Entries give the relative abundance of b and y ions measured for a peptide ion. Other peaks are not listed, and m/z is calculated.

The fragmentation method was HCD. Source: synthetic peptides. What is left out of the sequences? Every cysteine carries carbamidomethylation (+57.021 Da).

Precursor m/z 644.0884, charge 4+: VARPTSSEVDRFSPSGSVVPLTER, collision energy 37
171.113:31 [b(2)]
175.119:128 [y(1)]
304.162:16 [y(2)]
306.677:4 [b(6)++]
308.177:216 [y(5)++]
327.214:80 [b(3)]
350.193:4 [b(7)++]
357.711:15 [y(6)++]
400.211:6 [b(11)+++]
405.209:125 [y(3)]
414.714:10 [b(8)++]
464.248:4 [b(9)++]
518.293:129 [y(4)]
571.314:19 [y(11)++]
599.812:39 [b(11)++]
612.346:11 [b(6)]
615.346:999 [y(5)]
673.347:28 [b(12)++]
699.378:12 [b(7)]
714.414:130 [y(6)]
716.863:125 [b(13)++]
717.362:81 [y(20)+++]
800.412:23 [b(23)+++]
808.905:37 [b(15)++]
813.483:14 [y(7)]
823.928:32 [y(15)++]
828.421:55 [b(8)]
837.416:112 [b(16)++]
880.932:286 [b(17)++]
900.515:10 [y(8)]
930.466:139 [b(18)++]
980.000:20 [b(19)++]
1042.516:40 [b(10)]

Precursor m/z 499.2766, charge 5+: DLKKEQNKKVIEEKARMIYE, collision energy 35
148.060:999 [y(1)]
229.118:72 [b(2)]
311.124:216 [y(2)]
357.213:15 [b(3)]
371.552:77 [b(9)+++]
404.575:52 [b(10)+++]
442.270:63 [b(11)+++]
485.284:304 [b(12)+++]
492.777:79 [b(8)++]
546.308:348 [y(13)+++]
556.825:129 [b(9)++]
570.996:57 [b(14)+++]
584.787:23 [y(9)++]
594.676:23 [b(15)+++]
606.359:128 [b(10)++]
614.351:89 [b(5)]
646.709:166 [b(16)+++]
662.901:50 [b(11)++]
690.389:179 [b(17)+++]
712.721:23 [y(17)+++]
727.422:119 [b(12)++]
728.084:141 [b(18)+++]
791.944:40 [b(13)++]
984.547:18 [b(8)]

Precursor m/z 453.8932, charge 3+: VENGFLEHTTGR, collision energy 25
175.119:12 [y(1)]
229.118:321 [b(2)]
232.140:19 [y(2)]
286.151:45 [y(5)++]
333.188:45 [y(3)]
343.161:16 [b(3)]
350.672:31 [y(6)++]
400.183:4 [b(4)]
407.214:108 [y(7)++]
434.236:121 [y(4)]
463.722:2 [b(8)++]
480.749:95 [y(8)++]
509.259:269 [y(9)++]
514.246:24 [b(9)++]
547.251:2 [b(5)]
566.281:999 [y(10)++]
571.295:193 [y(5)]
630.802:451 [y(11)++]
660.335:2 [b(6)]
700.337:180 [y(6)]
813.421:160 [y(7)]
960.490:16 [y(8)]
1017.511:16 [y(9)]
1027.484:2 [b(9)]

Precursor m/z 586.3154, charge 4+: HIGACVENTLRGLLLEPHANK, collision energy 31
147.113:123 [y(1)]
251.150:496 [b(2)]
261.156:109 [y(2)]
270.123:95 [b(5)++]
283.656:778 [y(5)++]
308.172:21 [b(3)]
319.658:18 [b(6)++]
332.193:168 [y(3)]
348.177:13 [y(6)++]
379.209:136 [b(4)]
384.179:23 [b(7)++]
404.719:44 [y(7)++]
461.261:24 [y(8)++]
469.252:189 [y(4)]
539.240:339 [b(5)]
566.305:999 [y(5)]
568.985:15 [y(15)+++]
624.365:23 [y(11)++]
626.317:48 [b(11)++]
638.308:224 [b(6)]
654.828:226 [b(12)++]
680.907:24 [y(12)++]
694.702:19 [b(19)+++]
695.347:206 [y(6)]
711.370:561 [b(13)++]
731.430:80 [y(13)++]
732.716:23 [b(20)+++]
735.732:21 [y(20)+++]
767.350:78 [b(7)]
767.912:862 [b(14)++]
788.452:331 [y(14)++]
808.431:196 [y(7)]
824.454:373 [b(15)++]
852.973:382 [y(15)++]
888.975:317 [b(16)++]
902.507:188 [y(16)++]
921.515:68 [y(8)]
982.523:75 [y(17)++]
1046.552:40 [y(19)++]

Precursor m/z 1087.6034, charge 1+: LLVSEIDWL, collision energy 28
227.175:999 [b(2)]
318.181:292 [y(2)]
326.244:476 [b(3)]
413.276:208 [b(4)]
433.208:61 [y(3)]
542.318:841 [b(5)]
546.292:64 [y(4)]
655.403:245 [b(6)]
770.429:607 [b(7)]
956.509:454 [b(8)]
974.519:56 [y(8)]

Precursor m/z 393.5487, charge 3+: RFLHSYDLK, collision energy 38
147.113:514 [y(1)]
260.197:285 [y(2)]
277.664:507 [b(4)++]
304.177:349 [b(2)]
321.180:231 [b(5)++]
375.224:46 [y(3)]
402.711:15 [b(6)++]
417.261:999 [b(3)]
460.225:88 [b(7)++]
538.287:32 [y(4)]
554.320:231 [b(4)]
625.319:39 [y(5)]
641.352:109 [b(5)]
804.415:20 [b(6)]
919.442:66 [b(7)]

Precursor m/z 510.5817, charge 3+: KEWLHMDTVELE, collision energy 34
148.060:999 [y(1)]
258.145:21 [b(2)]
261.145:208 [y(2)]
347.687:23 [b(5)++]
413.207:12 [b(6)++]
444.224:13 [b(3)]
470.721:132 [b(7)++]
521.245:267 [b(8)++]
570.779:134 [b(9)++]
635.300:140 [b(10)++]
691.842:12 [b(11)++]
694.367:49 [b(5)]
825.408:22 [b(6)]
940.435:26 [b(7)]
1041.482:38 [b(8)]
1140.551:26 [b(9)]
1269.593:26 [b(10)]

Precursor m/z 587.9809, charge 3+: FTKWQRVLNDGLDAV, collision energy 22
118.086:308 [y(1)]
189.123:253 [y(2)]
249.123:11 [b(2)]
304.150:32 [y(3)]
530.309:32 [b(8)++]
587.330:405 [b(9)++]
644.844:58 [b(10)++]
673.354:214 [b(11)++]
729.896:246 [b(12)++]
787.410:999 [b(13)++]
822.928:895 [b(14)++]

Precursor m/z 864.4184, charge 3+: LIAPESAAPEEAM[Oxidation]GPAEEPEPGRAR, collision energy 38
175.119:254 [y(1)]
227.175:999 [b(2)]
246.156:105 [y(2)]
278.669:135 [y(5)++]
298.213:83 [b(3)]
391.717:109 [y(7)++]
556.331:598 [y(5)]
604.805:79 [y(11)++]
633.315:180 [y(12)++]
706.833:29 [y(13)++]
742.352:75 [y(14)++]
782.427:413 [y(7)]
806.873:79 [y(15)++]
871.394:34 [y(16)++]
911.469:127 [y(8)]
919.921:367 [y(17)++]
955.439:91 [y(18)++]
990.958:48 [y(19)++]
1034.474:127 [y(20)++]
1098.995:57 [y(21)++]
1147.521:75 [y(22)++]
1208.602:50 [y(11)]
1265.623:73 [y(12)]

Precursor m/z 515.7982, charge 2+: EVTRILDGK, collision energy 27
147.113:78 [y(1)]
204.134:915 [y(2)]
229.118:42 [b(2)]
319.161:101 [y(3)]
401.743:28 [y(7)++]
414.235:8 [b(7)++]
432.245:33 [y(4)]
451.277:66 [y(8)++]
486.267:36 [b(4)]
545.329:24 [y(5)]
599.351:37 [b(5)]
701.430:13 [y(6)]
712.435:116 [b(6)]
802.478:146 [y(7)]
827.462:999 [b(7)]
884.484:112 [b(8)]
901.547:17 [y(8)]

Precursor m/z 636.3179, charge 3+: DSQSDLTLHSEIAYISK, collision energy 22
147.113:9 [y(1)]
203.066:95 [b(2)]
234.145:12 [y(2)]
331.125:31 [b(3)]
347.229:11 [y(3)]
418.157:38 [b(4)]
524.277:32 [y(9)++]
580.819:52 [y(10)++]
581.329:46 [y(5)]
631.343:145 [y(11)++]
687.885:120 [y(12)++]
694.413:13 [y(6)]
745.398:290 [y(13)++]
788.914:999 [y(14)++]
852.944:256 [y(15)++]
910.488:33 [y(8)]